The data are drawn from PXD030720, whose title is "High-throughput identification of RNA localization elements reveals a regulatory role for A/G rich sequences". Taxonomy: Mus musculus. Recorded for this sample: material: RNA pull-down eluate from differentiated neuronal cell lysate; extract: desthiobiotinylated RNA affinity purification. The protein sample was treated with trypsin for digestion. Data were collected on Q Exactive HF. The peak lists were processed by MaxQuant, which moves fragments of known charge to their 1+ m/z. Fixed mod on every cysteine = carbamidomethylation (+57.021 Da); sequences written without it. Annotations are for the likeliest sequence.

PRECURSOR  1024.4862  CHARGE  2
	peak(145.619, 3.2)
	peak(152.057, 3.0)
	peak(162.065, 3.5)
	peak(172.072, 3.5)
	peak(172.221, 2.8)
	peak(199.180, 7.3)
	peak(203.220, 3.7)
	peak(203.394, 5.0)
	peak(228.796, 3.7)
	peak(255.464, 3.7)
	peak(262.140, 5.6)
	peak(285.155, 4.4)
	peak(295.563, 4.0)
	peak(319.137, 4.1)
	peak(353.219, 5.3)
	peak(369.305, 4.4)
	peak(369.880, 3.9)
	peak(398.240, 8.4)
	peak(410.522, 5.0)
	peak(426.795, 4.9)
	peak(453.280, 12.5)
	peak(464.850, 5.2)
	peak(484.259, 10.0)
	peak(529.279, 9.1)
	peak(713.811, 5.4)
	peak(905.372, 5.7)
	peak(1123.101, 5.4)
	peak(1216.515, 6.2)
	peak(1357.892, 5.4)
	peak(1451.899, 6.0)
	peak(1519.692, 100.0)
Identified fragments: 262.140 -> y2; 1519.692 -> y13; 398.240 -> b4; 529.279 -> b5; 199.180 -> a2; 172.072 -> int GN; 285.155 -> int LGN
Shortlist:
1. LLGNMPENAQIDDDLFDK, low